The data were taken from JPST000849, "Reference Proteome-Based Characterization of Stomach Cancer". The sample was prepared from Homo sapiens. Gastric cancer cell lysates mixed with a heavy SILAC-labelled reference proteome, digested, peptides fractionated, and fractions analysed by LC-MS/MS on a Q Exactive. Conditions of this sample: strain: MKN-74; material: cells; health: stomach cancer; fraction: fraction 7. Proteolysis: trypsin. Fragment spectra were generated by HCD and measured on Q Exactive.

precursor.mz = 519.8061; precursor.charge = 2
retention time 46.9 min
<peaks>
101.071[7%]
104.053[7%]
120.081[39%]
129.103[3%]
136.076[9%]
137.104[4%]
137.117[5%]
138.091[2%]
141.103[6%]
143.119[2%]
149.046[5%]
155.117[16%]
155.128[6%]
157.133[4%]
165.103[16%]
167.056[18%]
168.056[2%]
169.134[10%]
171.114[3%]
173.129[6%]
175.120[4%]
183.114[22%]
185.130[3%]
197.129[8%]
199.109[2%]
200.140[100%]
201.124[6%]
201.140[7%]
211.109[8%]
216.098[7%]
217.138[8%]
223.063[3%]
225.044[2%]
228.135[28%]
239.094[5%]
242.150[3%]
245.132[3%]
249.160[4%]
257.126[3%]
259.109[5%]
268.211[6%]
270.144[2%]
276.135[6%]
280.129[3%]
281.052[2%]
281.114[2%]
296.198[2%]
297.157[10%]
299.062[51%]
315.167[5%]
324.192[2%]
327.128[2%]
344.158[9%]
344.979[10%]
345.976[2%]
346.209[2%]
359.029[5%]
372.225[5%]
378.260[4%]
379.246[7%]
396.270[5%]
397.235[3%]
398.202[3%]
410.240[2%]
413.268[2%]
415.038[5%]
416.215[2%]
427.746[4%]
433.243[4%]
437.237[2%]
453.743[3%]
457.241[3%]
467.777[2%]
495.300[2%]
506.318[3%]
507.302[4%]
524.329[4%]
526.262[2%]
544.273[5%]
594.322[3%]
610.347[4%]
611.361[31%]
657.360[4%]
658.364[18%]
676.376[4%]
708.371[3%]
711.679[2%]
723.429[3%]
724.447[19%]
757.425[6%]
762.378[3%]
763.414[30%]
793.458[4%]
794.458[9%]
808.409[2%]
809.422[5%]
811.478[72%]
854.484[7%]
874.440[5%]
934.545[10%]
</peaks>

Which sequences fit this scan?
1. NLSLSQQLK[Label:13C(6)15N(2)]: 99%

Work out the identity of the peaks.
101.071 Imm-Q; 137.117 y1-H2O; 155.128 y1; 200.140 a2; 211.109 b2-NH3; 228.135 b2; 268.211 y2; 297.157 b3-H2O; 315.167 b3; 344.158 internal SQQ; 378.260 y3-H2O; 379.246 y3-NH3; 396.270 y3; 397.235 y7-H2O++; 410.240 b4-H2O; 416.215 internal SLSQ; 457.241 internal LSQQ; 506.318 y4-H2O; 507.302 y4-NH3; 524.329 y4; 611.361 y5; 724.447 y6; 794.458 y7-NH3; 811.478 y7